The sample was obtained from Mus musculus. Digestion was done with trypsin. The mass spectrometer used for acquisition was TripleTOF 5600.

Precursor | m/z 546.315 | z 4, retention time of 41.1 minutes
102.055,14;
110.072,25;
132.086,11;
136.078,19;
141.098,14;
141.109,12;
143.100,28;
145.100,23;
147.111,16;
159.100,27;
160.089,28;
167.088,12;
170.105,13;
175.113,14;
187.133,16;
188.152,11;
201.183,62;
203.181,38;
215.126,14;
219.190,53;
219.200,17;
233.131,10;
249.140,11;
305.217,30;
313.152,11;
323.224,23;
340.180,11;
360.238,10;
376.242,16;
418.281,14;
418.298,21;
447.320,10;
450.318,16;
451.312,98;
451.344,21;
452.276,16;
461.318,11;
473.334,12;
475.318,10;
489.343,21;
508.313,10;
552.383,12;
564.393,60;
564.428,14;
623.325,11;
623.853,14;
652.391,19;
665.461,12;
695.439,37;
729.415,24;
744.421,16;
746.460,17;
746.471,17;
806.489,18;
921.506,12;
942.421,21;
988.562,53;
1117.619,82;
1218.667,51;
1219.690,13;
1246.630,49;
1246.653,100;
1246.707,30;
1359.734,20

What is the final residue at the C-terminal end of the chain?
Lysine [K].

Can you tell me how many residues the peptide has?
Residue count: 13.

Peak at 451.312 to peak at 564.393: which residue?
The separation is 113.081, consistent with leucine or isoleucine (L/I) at residue mass 113.084.

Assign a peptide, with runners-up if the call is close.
{"[iTRAQ8plex]-GLRDLEEEIQMLK[iTRAQ8plex]": "99%"}

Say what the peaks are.
451.312  y1+
564.393  y2+
695.439  y3+
475.318  b2+
746.460  b4+
988.562  b6+
1117.619  b7+
1246.653  b8+
1359.734  b9+
806.489  y4-NH3+
729.415  b4-NH3+
447.320  a2+
102.055  E immonium